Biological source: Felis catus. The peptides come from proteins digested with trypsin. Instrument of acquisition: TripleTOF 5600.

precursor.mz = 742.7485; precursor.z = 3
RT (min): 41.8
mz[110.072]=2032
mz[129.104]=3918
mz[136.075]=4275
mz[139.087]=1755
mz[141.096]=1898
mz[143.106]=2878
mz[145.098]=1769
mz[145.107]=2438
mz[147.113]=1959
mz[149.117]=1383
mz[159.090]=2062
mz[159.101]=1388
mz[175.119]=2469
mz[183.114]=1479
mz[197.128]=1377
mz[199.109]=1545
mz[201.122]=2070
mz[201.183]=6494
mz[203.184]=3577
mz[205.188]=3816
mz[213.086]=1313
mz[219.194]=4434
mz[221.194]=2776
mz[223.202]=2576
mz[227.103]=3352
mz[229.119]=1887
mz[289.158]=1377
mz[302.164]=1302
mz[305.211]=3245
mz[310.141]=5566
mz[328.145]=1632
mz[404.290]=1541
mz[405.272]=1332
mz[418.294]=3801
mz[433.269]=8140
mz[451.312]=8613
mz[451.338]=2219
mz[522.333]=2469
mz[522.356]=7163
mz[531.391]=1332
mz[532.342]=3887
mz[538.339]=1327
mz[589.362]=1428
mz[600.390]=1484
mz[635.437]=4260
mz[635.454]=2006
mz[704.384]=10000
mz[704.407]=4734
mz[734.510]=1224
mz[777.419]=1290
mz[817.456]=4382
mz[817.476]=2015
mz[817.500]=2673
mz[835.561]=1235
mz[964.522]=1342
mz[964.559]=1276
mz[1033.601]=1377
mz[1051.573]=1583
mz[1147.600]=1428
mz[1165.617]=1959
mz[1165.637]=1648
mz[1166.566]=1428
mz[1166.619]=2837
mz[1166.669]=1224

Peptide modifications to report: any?
Yes. To report: an iTRAQ 8-plex tag on the N-terminus and an iTRAQ 8-plex tag on K15.

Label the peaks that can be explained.
tag ion = 305.211, a1 = 405.272, b1 = 433.269, y1 = 451.312, y7-H2O(2+) = 522.333, y2 = 522.356, b2 = 532.342, b3 = 589.362, y3 = 635.437, b4 = 704.384, y4 = 734.510, b5 = 817.476, y5 = 835.561, b6 = 964.522, b7 = 1051.573, b8-H2O = 1147.600, b8 = 1165.617

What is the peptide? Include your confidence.
[iTRAQ8plex]-QVGDIFSNPETVLAK[iTRAQ8plex] - very likely